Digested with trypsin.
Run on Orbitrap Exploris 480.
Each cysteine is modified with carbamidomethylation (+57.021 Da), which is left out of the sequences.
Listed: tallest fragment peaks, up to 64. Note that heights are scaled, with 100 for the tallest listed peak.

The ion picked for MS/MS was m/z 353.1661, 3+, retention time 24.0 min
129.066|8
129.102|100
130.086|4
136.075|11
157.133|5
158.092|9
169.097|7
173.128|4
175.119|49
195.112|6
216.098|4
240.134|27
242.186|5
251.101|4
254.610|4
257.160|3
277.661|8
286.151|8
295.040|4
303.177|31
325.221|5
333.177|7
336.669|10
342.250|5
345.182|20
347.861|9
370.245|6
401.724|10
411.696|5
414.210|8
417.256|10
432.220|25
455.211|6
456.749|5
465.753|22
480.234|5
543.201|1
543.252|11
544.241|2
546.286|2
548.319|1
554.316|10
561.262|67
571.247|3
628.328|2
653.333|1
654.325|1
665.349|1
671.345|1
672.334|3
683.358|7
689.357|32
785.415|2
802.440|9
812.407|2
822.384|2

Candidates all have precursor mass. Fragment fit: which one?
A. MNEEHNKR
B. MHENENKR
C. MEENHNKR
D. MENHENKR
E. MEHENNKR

Select A (MNEEHNKR). Matched b and y ion counts: 6 for A, 2 for B, 4 for C, 3 for D and 2 for E.

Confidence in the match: very high, 98%
Peak identities: 158.092 [y1-NH3], 175.119 [y1], 277.661 [y4++], 333.177 [y5-H2O++], 417.256 [y3], 455.211 [y7-NH3++], 554.316 [y4], 665.349 [y5-H2O], 683.358 [y5], 812.407 [y6]
Probably mixed in: KGALKEEQR (3+), giving 257.160 [b3], 303.177 [y2], 370.245 [b4], 432.220 [y3], 561.262 [y4], 689.357 [y5], 802.440 [y6]